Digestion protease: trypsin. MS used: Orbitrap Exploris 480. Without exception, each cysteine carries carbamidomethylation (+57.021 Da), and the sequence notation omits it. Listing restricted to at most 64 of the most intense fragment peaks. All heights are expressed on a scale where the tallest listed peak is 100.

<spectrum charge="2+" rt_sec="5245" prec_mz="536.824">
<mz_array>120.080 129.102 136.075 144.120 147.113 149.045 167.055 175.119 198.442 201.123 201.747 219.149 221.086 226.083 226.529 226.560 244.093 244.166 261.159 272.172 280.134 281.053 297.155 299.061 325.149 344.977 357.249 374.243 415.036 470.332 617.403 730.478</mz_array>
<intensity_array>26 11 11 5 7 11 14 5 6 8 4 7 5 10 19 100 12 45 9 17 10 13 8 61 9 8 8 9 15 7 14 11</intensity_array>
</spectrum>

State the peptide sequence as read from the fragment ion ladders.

With a charge of 2+, the precursor at m/z 536.824 amounts to 1071.633 Da as a neutral molecule.

Here is the y series, read from the C-terminus and starting from water plus a proton (19.018):
y1 147.113: +128.095 = K
y2 244.166: +97.053 = P
y3 357.249: +113.083 = L/I
y4 470.332: +113.083 = L/I
y5 617.403: +147.071 = F
y6 730.478: +113.075 = L/I
Interval from the last y ion to the full peptide (MH+): 342.16 = a gap that fits R + W (order open)

So far the sequence reads {342.16}LFLLPK, with masses in place of the unread parts. Mass does not tell L from I, so L stands for either.

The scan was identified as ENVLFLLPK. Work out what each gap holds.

- ENV: calculated 342.154, observed 342.16
Its calculated mass is 1071.633 Da, and the precursor gives 1071.633.

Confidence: 99%
Identified fragments:
147.11 → y1
244.17 → y2
357.25 → y3
470.33 → y4
617.40 → y5
730.48 → y6
244.09 → b2
129.10 → y1-18
226.08 → b2-18
325.15 → b3-18
374.24 → int LFL
120.08 → immonium F